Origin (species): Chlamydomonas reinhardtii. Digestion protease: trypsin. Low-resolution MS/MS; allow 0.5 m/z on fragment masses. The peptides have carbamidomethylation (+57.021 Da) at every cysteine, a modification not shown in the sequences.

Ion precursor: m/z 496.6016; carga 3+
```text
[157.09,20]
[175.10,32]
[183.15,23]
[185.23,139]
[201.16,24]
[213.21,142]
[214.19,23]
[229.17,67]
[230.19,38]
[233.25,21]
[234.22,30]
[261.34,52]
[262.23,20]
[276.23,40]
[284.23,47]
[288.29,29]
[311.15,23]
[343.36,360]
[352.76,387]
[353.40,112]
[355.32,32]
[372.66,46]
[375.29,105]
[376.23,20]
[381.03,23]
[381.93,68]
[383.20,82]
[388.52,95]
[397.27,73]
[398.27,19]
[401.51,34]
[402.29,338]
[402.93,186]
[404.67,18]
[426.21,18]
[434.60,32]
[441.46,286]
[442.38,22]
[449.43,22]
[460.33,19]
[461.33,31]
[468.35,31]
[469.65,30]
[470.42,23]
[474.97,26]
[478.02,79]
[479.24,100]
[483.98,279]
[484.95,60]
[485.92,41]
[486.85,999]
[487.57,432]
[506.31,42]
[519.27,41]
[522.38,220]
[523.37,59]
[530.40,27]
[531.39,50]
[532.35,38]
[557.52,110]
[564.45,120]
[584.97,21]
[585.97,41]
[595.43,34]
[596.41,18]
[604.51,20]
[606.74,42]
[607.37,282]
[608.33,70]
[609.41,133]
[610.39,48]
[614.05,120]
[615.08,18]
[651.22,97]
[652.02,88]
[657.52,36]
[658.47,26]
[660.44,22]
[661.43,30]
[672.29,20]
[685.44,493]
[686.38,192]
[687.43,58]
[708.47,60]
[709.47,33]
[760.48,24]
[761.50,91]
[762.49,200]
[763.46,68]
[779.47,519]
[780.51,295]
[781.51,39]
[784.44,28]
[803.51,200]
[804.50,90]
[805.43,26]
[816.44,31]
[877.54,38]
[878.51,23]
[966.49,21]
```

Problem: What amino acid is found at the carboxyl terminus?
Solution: That is arginine (R).

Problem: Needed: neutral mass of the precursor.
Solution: 1486.783 Da, which is the difference m/z − 1.00728 multiplied by 3.

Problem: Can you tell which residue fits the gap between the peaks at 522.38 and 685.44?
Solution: The spacing of 163.06 matches tyrosine (Y), whose residue mass is 163.06.

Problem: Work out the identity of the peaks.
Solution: 175.10 y1 +R, 276.23 y2 +T, 375.29 y3 +V, 522.38 y4 +F, 685.44 y5 +Y, 343.36 y5++, 784.44 y6 +V, 441.46 y7++ +P, 607.37 b5, 352.76 b6++ +P, 803.51 b7 +V, 402.29 b7++, 966.49 b8 +Y, 483.98 b8++, 557.52 b9++ or y9-H2O++, 376.23 y3 M+1, 523.37 y4 M+1, 608.33 b5 M+1, 686.38 y5 M+1, 804.50 b7 M+1

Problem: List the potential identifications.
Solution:
#1 RTVSYPVYFVTR	firm, 99%

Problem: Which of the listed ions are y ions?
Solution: y1, y2, y3, y4, y5, y6 and y7.

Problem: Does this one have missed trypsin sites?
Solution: 1; cleavage was missed after R1.